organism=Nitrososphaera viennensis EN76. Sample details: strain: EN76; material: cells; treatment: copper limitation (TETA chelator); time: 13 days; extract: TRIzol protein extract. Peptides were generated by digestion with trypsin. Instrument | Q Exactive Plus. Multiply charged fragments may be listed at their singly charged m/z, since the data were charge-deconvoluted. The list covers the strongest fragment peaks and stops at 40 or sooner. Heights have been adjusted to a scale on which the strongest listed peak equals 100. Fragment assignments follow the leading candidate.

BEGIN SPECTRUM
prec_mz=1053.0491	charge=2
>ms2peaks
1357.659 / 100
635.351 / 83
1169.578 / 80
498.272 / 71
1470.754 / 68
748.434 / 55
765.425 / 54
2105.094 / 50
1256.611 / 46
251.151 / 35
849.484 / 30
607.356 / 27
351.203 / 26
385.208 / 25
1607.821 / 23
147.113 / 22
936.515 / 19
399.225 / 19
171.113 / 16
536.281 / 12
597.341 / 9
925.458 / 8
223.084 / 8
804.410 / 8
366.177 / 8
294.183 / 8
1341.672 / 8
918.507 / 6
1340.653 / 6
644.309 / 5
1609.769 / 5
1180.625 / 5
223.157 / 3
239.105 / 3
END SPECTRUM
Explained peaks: y1 (147.113), y2 (294.183), y3 (351.203), y4 (498.272), y5 (597.341), y7 (765.425), y8 (925.458), y10 (1169.578), y11 (1256.611), y12 (1357.659), y13 (1470.754), b2 (171.113), b4 (385.208), b6 (635.351), b7 (748.434), b8 (849.484), b9 (936.515), b11 (1180.625), b12 (1340.653), b15 (1607.821), b15++ (804.410), b9-H2O (918.507), a6 (607.356), precursor (2105.094), internal LH-CO (223.157), internal LH (251.151), internal DLH (366.177), internal AVDL (399.225)
Peptide: VAVDLHLTSPFC(+57.02)PAVFGFK
Assignment confidence: 0.99
Modified residues: carbamidomethylation on C12
Formula: C100H149N23O25S
Precursor error: +1.0 ppm
Share of listed intensity explained: 96%
Bond coverage: 13 of 18
Protein match: DUF59 domain-containing protein (NVIE_002710, A0A060HMP8)
Position in protein: 58-76
Organism: Nitrososphaera viennensis
Measured neutral mass: 2104.084 Da
Residues whose order the peaks leave open: V1-A2, V3-D4, L5-H6, P10-F11, P13-A14